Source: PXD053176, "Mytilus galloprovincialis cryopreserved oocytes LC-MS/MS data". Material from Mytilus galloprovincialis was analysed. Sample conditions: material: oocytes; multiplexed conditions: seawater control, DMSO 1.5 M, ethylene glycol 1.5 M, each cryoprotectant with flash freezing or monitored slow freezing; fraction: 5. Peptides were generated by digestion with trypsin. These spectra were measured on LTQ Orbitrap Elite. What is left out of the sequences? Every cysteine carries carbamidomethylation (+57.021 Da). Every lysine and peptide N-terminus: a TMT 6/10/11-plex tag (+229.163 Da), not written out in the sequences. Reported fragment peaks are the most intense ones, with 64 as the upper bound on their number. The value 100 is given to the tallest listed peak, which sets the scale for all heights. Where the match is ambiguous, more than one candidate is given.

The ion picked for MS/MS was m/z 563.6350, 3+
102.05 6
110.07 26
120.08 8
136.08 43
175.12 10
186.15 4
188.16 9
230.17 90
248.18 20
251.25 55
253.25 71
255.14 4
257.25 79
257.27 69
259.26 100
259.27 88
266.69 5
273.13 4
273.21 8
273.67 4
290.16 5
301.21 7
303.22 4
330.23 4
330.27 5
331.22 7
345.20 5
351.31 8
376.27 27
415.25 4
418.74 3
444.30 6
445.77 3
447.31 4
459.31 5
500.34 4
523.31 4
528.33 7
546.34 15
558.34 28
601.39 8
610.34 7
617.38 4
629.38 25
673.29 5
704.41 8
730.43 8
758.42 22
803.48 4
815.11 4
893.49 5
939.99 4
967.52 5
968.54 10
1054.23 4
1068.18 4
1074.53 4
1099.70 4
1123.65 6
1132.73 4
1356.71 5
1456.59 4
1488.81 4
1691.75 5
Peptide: TINAEYSASM(+15.99)K, confident
PTMs: oxidation on M10
Elemental formula: C67[13C]8H123N15[15N]2O24S
Mass error: -1.5 ppm
Intensity explained: 31%
Cleavages seen: 8 of 10
Observed mass: 1687.883 Da
Explained peaks: 230.17 (intact tag), 136.08 (Y immonium), 558.34 (b3), 376.27 (y1), 629.38 (b4), 758.42 (b5), 546.34 (y3-64), 704.41 (y5-64), 730.43 (a5), 601.39 (a4), 331.22 (b1), 610.34 (y3), 102.05 (E immonium), 444.30 (b2), 459.31 (y2-64), 303.22 (a1), 523.31 (y2), 617.38 (y4-64)